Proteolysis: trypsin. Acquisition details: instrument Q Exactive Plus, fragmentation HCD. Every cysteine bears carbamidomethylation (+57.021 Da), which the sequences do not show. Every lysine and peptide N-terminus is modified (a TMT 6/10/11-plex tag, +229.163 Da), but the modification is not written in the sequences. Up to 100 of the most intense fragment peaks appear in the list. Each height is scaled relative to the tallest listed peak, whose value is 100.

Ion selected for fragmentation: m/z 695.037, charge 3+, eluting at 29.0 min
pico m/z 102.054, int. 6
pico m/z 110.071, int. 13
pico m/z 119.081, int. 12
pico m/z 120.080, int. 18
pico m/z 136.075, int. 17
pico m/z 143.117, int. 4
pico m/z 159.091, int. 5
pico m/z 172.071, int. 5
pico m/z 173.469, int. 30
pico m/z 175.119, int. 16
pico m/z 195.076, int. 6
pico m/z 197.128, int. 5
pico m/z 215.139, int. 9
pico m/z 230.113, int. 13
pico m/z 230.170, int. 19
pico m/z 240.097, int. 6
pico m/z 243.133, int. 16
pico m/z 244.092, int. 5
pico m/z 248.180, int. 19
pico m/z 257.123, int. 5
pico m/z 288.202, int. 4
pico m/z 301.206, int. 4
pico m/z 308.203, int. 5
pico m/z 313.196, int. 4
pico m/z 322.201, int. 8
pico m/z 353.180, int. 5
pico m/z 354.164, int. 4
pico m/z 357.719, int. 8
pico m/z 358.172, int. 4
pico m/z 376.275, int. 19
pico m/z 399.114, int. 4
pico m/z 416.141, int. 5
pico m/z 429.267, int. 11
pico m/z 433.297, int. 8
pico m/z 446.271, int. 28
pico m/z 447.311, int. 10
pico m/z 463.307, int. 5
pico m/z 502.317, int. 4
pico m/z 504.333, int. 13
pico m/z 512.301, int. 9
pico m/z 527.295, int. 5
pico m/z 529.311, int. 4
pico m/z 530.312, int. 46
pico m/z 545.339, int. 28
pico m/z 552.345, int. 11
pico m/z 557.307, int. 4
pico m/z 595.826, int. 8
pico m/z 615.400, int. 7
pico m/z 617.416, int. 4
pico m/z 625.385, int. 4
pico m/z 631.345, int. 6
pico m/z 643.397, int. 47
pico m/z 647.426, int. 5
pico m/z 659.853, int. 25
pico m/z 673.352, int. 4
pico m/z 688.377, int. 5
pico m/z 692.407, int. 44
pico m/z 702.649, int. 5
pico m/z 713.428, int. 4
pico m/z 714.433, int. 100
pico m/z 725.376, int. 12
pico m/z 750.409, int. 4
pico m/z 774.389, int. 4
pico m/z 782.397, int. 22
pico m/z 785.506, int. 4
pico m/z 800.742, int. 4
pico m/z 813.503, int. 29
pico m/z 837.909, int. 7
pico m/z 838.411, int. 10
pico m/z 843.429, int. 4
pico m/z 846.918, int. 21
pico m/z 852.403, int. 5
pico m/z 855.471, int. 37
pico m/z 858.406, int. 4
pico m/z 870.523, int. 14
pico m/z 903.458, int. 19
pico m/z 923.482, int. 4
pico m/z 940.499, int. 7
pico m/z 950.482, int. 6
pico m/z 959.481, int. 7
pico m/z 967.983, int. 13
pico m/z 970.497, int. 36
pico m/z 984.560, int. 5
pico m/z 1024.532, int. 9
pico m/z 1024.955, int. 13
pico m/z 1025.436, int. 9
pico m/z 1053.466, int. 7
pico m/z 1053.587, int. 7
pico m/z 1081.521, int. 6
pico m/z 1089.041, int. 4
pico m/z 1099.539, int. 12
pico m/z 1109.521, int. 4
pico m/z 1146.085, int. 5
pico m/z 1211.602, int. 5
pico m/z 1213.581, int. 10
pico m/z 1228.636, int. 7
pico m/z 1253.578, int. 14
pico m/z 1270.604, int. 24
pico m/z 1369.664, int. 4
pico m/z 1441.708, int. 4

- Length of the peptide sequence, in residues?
  It contains 17 residues.

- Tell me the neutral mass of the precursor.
  With 1.00728 as the proton mass, (m/z − 1.00728) × 3 = 2082.089 Da.

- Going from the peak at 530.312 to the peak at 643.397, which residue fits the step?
  Between the peaks lies a gap of 113.085, matching leucine or isoleucine (L/I), for which the residue mass is 113.084.

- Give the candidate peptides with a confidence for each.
  AQTIAVGNEDYFVSALR (0.99)

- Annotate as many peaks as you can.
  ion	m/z
imm(E)	102.05
imm(F)	120.08
imm(Y)	136.08
int(GN)	172.07
y1	175.12
int(TI-H2O)	197.13
int(TI)	215.14
int(QT)	230.11
tag ion	230.17
int(NE)	244.09
y2	288.20
b1	301.21
int(GNED)	416.14
b2	429.27
y4	446.27
a3	502.32
b3-H2O	512.30
b3	530.31
y5	545.34
a4	615.40
b4-H2O	625.39
b4	643.40
y6	692.41
b5	714.43
a6	785.51
b6	813.50
y7	855.47
b7	870.52
y8	970.50
b8	984.56
y9-H2O	1081.52
y9	1099.54
b10-NH3	1211.60
y10	1213.58
b10	1228.64
y11-NH3	1253.58
y11	1270.60
y12	1369.66